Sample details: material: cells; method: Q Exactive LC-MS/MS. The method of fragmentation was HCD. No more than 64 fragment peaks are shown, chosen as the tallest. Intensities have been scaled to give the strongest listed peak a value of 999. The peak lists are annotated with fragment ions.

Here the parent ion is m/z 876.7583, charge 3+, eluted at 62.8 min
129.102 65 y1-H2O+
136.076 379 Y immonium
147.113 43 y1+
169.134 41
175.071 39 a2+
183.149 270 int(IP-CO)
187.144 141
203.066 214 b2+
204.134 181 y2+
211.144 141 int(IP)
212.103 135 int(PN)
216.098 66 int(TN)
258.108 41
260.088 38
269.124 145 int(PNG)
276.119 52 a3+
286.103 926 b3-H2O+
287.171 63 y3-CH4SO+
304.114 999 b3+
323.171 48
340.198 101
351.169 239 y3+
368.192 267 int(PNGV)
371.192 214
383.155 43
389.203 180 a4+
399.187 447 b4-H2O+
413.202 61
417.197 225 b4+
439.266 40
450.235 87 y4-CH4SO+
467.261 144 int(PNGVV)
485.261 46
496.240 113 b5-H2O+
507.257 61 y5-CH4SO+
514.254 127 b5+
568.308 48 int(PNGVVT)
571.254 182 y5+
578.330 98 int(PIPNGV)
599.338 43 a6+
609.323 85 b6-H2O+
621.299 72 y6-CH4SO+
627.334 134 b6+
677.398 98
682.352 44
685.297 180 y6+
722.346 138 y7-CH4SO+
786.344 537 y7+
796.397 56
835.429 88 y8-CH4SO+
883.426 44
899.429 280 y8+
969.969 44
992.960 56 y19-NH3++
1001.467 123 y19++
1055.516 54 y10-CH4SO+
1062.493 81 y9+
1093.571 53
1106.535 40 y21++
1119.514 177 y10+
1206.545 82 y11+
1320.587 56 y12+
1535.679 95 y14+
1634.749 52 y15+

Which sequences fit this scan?
SDTIPIPNGVVTNNSGYITNGYM(+15.99)GK, probability 99%

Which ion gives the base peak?
The peak at m/z 304.114 belongs to b3+, i.e. the first 3 residues (SDT), charge 1+.

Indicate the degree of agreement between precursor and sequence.
Compared with the calculated m/z (876.7585), the error amounts to -0.3 ppm.